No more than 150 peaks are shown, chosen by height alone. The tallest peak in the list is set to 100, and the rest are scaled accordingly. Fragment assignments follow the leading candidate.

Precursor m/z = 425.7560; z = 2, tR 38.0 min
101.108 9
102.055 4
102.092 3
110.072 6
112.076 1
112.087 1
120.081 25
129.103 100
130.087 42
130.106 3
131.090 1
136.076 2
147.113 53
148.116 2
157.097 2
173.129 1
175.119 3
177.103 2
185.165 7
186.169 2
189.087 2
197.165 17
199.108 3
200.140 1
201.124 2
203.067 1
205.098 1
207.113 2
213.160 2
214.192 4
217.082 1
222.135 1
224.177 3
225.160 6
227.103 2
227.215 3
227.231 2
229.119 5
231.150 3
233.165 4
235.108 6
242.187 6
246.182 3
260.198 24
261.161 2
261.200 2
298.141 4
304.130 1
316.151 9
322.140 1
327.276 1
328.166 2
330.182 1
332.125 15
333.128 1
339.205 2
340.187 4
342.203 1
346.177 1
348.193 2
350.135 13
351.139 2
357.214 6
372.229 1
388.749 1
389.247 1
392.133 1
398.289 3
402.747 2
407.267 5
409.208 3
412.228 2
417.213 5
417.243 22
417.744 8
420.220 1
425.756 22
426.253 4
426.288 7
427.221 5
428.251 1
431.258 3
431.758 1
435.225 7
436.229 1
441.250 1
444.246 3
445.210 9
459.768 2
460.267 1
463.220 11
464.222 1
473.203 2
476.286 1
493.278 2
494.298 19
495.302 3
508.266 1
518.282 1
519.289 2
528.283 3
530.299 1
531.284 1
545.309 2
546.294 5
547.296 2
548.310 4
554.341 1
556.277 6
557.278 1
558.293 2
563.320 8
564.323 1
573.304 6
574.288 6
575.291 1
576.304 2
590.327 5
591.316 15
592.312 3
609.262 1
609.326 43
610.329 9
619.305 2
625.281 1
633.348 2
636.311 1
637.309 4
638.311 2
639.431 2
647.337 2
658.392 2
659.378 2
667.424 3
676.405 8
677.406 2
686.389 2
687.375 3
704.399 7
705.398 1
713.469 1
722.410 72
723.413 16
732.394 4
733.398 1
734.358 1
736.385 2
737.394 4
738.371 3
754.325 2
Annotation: 147.113 (y1) | 260.198 (y2) | 407.267 (y3) | 494.298 (y4) | 609.326 (y5) | 722.410 (y6) | 242.187 (b2) | 357.214 (b3) | 444.246 (b4) | 591.316 (b5) | 704.399 (b6) | 129.103 (y1-18) | 130.087 (y1-17) | 476.286 (y4-18) | 224.177 (b2-18) | 225.160 (b2-17) | 339.205 (b3-18) | 340.187 (b3-17) | 573.304 (b5-18) | 574.288 (b5-17) | 686.389 (b6-18) | 687.375 (b6-17) | 101.108 (a1) | 214.192 (a2) | 563.320 (a5) | 676.405 (a6) | 417.243 (precursor-17^2) | 425.756 (precursor^2) | 201.124 (int LD-28) | 203.067 (int DS) | 207.113 (int SF-28) | 229.119 (int LD) | 233.165 (int FL-28) | 235.108 (int SF) | 261.161 (int FL) | 298.141 (int LDS-18) | 316.151 (int LDS) | 330.182 (int SFL-18) | 332.125 (int DSF-18) | 348.193 (int SFL) | 350.135 (int DSF) | 463.220 (int LDSF) | 120.081 (imm F) | 130.106 (y1-18 M+1) | 131.090 (y1-17 M+1) | 148.116 (y1 M+1) | 261.200 (y2 M+1) | 333.128 (int DSF-18 M+1) | 351.139 (int DSF M+1) | 417.744 (precursor-17^2 M+1) | 464.222 (int LDSF M+1) | 495.302 (y4 M+1) | 564.323 (a5 M+1) | 575.291 (b5-17 M+1) | 610.329 (y5 M+1) | 677.406 (a6 M+1) | 705.398 (b6 M+1) | 723.413 (y6 M+1)
Top candidate: KLDSFLK
Confidence: very strong
Modifications: none | Error: +1.7 ppm | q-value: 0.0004 | Order not shown by the fragments: none

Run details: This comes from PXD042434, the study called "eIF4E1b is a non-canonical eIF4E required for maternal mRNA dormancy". Sampled organism(s): Danio rerio. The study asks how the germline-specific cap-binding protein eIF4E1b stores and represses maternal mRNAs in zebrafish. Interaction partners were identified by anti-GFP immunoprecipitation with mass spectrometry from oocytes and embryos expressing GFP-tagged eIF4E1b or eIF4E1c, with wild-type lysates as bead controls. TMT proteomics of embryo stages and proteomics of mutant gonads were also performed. Digestion of the proteins employed trypsin. For these spectra the fragmentation method was HCD.